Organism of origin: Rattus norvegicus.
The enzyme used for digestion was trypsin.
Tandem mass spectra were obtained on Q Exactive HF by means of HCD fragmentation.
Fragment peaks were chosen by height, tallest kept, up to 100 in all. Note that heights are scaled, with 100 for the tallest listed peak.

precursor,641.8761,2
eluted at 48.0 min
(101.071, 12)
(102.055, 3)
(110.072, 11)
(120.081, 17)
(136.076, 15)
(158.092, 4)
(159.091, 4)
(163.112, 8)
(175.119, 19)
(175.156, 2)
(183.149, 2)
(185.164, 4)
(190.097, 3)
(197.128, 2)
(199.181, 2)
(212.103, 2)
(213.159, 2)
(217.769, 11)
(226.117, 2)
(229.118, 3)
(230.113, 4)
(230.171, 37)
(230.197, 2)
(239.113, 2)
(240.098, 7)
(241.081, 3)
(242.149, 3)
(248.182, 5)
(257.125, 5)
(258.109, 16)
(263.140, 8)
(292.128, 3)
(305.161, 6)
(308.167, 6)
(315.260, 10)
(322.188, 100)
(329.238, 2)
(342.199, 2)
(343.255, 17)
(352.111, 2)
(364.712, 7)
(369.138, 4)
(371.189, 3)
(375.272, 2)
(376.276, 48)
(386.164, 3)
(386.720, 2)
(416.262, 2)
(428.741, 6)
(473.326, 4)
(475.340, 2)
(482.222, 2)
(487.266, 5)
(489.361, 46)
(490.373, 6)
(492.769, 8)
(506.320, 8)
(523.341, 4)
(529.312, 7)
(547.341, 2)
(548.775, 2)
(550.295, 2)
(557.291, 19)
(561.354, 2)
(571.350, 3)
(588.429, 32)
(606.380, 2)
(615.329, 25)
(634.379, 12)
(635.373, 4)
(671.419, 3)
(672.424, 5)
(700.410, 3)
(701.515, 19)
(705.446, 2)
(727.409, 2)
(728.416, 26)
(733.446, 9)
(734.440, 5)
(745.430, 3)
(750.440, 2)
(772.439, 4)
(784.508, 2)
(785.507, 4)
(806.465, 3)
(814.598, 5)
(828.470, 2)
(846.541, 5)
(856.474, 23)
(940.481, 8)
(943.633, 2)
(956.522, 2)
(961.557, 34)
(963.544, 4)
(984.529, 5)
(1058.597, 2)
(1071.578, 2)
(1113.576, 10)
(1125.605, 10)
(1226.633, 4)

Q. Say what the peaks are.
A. 175.12 y1 +R; 322.19 y2 +F; 550.30 y4 +LD; 343.26 b1 +[+229.1629]-I; 506.32 b2 +Y; 634.38 b3 +Q; 733.45 b4 +V; 961.56 b6 +LD; 158.09 y1-NH3; 305.16 y2-NH3; 315.26 a1; 606.38 a3; 705.45 a4; 101.07 immonium Q; 120.08 immonium F; 136.08 immonium Y; 230.17 whole tag

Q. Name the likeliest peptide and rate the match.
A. [+229.1629]-IYQVLDFR - 0.99

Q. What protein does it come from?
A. General transcription factor 3C polypeptide 5 (Gtf3c5, A1L1K6), residues 315 to 322.

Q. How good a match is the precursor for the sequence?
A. Calc. m/z 641.8715, error +7.2 ppm.

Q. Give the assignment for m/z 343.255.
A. The peak at m/z 343.255 is the ion b1, which here means the first residue (I), charge 1+.

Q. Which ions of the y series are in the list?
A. y1, y2 and y4.